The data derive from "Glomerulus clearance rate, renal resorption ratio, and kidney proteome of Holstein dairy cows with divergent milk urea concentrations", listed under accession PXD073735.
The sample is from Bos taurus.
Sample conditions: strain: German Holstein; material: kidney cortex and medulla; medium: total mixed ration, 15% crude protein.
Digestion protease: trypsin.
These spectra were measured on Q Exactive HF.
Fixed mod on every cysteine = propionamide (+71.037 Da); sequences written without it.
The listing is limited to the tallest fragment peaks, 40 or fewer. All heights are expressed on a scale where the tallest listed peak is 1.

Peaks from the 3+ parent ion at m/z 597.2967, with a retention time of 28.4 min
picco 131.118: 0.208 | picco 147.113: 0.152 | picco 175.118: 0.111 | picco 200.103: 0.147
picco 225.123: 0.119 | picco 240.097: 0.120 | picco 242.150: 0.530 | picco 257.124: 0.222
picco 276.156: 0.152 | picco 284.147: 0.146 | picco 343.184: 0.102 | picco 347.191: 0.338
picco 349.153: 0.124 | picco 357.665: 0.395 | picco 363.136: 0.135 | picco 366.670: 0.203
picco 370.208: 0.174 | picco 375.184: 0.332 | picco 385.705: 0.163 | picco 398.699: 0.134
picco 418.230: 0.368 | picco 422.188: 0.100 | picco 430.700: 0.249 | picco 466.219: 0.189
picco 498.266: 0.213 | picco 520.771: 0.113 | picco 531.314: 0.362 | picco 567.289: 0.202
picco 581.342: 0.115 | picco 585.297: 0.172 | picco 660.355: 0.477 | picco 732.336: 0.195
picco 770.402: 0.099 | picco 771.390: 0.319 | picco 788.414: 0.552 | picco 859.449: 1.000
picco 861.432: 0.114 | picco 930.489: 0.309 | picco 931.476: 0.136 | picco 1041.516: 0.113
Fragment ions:
- y1 +K, 147.113
- y2 +E, 276.156
- y3 +A, 347.191
- y4 +A, 418.230
- y5 +L, 531.314
- y6 +E, 660.355
- y7 +Q, 788.414
- y8 +A, 859.449
- y9 +A, 930.489
- b2 +LQ, 242.150
- b3 +Q, 370.208
- b4 +Q, 498.266
- b5 +S, 585.297
- b6 +M[Oxidation], 732.336
- y7-H2O, 770.402
- y7-NH3, 771.390
- y7-H2O 2+, 385.705
- y10-NH3, 1041.516
- y10-H2O 2+, 520.771
- b2-NH3, 225.123
- b5-H2O, 567.289
- internal-QA, 200.103
- internal-QQ, 257.124
- internal-QSM[Oxidation], 363.136
Shortlist:
1. LQQQSM[Oxidation]QAAQELAAEK [99%]
Modifications: oxidation on M6
Calculated monoisotopic mass: 1788.8676 Da
Intensity explained: 70%
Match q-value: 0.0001
Protein: Early endosome antigen 1 (EEA1, A0AAA9T7M1)
Organism: Bos taurus
Order not shown by the fragments: L1-Q2